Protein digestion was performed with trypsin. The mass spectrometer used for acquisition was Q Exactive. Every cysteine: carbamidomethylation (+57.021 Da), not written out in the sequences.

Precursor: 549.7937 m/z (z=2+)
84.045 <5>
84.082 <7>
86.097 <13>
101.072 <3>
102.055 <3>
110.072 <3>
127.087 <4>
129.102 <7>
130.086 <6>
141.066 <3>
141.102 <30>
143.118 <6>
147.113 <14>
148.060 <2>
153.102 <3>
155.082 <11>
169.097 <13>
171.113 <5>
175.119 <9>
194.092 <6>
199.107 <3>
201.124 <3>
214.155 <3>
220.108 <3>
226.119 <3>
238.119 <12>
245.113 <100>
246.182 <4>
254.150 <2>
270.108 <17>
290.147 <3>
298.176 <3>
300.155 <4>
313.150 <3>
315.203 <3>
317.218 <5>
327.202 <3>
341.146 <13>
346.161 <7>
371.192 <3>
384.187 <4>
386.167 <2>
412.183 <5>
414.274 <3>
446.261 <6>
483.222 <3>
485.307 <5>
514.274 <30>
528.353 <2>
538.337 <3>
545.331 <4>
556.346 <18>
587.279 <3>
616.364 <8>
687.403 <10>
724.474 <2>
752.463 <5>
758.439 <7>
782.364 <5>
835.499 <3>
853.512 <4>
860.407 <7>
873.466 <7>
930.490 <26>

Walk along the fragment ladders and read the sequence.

In neutral form, the 2+ precursor at m/z 549.7937 has a mass of 1097.573 Da.

y series | from C-terminus | start H2O + H+ (19.018):
y1 147.113: +128.095 = K
y2 246.182: +99.069 = V
y3 317.218: +71.036 = A
y4 446.261: +129.043 = E
y5 545.331: +99.070 = V
y6 616.364: +71.033 = A
y7 687.403: +71.039 = A
y8 758.439: +71.036 = A
y9 873.466: +115.027 = D
y10 930.490: +57.024 = G
From the end of the y ladder to the whole peptide (MH+): 168.09 = a gap consistent with A + P

In the b series, reading runs from the N-terminus and begins at a proton (1.007):
b2 169.097: +168.090 = a gap consistent with A + P
b3 226.119: +57.022 = G
b4 341.146: +115.027 = D
b5 412.183: +71.037 = A
b6 483.222: +71.039 = A
b? 782.364: +299.142 = a stretch of undetermined residues
The whole peptide (MH+ - H2O) lies 298.21 above the last b ion, matching a stretch of undetermined residues

So far the sequence reads (168.090 Da)GDAAAVEAVK, with masses in place of the unread parts.

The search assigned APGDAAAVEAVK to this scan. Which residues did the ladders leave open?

Gap 168.090 -> AP (168.090)
The peptide's calculated mass is 1097.572 Da.

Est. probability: 99%
Explained peaks: 84.045 -> immonium E-H2O, 84.082 -> immonium K-NH3, 102.055 -> immonium E, 129.102 -> y1-H2O, 130.086 -> y1-NH3, 141.102 -> a2, 147.113 -> y1, 169.097 -> b2, 226.119 -> b3, 246.182 -> y2, 270.108 -> PGD internal, 300.155 -> AVE internal, 313.150 -> a4, 317.218 -> y3, 341.146 -> b4, 371.192 -> AAVE internal, 384.187 -> a5, 412.183 -> b5, 446.261 -> y4, 483.222 -> b6, 514.274 -> y11++, 545.331 -> y5, 616.364 -> y6, 687.403 -> y7, 758.439 -> y8, 782.364 -> b9, 873.466 -> y9, 930.490 -> y10